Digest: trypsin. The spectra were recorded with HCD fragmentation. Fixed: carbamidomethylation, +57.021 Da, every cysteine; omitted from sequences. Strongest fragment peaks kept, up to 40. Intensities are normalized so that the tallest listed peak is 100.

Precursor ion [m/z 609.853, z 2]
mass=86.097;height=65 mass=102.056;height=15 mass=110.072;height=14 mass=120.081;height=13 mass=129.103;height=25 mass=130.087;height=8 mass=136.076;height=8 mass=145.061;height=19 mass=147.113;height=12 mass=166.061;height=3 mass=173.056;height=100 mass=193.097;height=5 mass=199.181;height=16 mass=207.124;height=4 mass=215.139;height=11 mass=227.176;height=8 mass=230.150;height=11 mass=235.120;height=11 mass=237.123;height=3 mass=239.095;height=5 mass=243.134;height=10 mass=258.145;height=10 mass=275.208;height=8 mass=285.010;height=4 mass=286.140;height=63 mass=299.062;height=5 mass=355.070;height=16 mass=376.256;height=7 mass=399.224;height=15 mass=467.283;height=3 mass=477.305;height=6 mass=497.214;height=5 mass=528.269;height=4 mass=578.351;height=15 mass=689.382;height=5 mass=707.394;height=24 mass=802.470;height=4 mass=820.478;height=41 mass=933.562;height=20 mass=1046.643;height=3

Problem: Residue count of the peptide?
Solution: Residues: 10.

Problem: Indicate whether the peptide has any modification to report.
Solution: Yes, this peptide has carbamylation on the N-terminus.

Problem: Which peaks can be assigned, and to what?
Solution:
| m/z | ion |
|---|---|
| 147.113 | y1 |
| 275.208 | y2 |
| 376.256 | y3 |
| 477.305 | y4 |
| 578.351 | y5 |
| 707.394 | y6 |
| 820.478 | y7 |
| 933.562 | y8 |
| 467.283 | y8 2+ |
| 1046.643 | y9 |
| 173.056 | b1 |
| 286.140 | b2 |
| 399.224 | b3 |
| 129.103 | y1-H2O |
| 130.087 | y1-NH3 |
| 689.382 | y6-H2O |
| 802.470 | y7-H2O |
| 145.061 | a1 |
| 258.145 | a2 |
| 199.181 | II-CO internal |
| 215.139 | LE-CO internal |
| 227.176 | II internal |
| 230.150 | TK internal |
| 243.134 | LE internal |
| 86.097 | imm L/I |
| 102.056 | imm E |

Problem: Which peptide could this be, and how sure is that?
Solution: (carb)-EIILETTTKK - confident, 99%